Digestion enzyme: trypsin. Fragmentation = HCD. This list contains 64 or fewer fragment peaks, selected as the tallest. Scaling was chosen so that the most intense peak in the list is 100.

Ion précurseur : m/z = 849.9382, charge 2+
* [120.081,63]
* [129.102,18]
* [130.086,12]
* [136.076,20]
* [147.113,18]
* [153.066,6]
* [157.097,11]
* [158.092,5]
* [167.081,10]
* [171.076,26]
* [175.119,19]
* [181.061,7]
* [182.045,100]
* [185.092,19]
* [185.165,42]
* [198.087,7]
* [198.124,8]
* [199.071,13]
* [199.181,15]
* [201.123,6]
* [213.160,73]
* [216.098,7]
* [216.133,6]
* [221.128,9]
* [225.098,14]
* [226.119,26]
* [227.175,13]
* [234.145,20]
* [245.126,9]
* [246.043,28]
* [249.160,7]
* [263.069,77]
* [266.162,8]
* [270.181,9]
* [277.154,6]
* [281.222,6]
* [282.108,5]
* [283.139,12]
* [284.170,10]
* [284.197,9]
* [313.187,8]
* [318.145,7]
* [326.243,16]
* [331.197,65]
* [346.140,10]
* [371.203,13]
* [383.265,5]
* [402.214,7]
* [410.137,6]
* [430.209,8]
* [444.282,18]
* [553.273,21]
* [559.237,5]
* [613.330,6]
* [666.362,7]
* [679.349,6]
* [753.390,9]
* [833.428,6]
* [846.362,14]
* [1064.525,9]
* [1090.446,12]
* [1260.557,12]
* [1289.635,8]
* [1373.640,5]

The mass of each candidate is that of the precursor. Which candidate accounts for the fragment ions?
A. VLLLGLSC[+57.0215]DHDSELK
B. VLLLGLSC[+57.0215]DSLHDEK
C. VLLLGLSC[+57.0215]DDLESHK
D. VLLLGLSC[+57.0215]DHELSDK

C, namely VLLLGLSC[+57.0215]DDLESHK.

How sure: 0.99
Explained peaks: y1 +K 147.113; y2 +H 284.170; y3 +S 371.203; y5 +LE 613.330; y9 1090.446; y11 +GL 1260.557; y12 +L 1373.640; b2 +VL 213.160; b3 +L 326.243; y1-H2O 129.102; y1-NH3 130.086; y2-H2O 266.162; a2 185.165; int(LLG) 284.197
Probably mixed in: DM[+15.9949]FPQGFETADLPSK, charge 2, m/z 849.89; its peaks: y2 234.145; b2 263.069; y3 331.197; b3 410.137; y4 444.282; y10 1064.525; y12 1289.635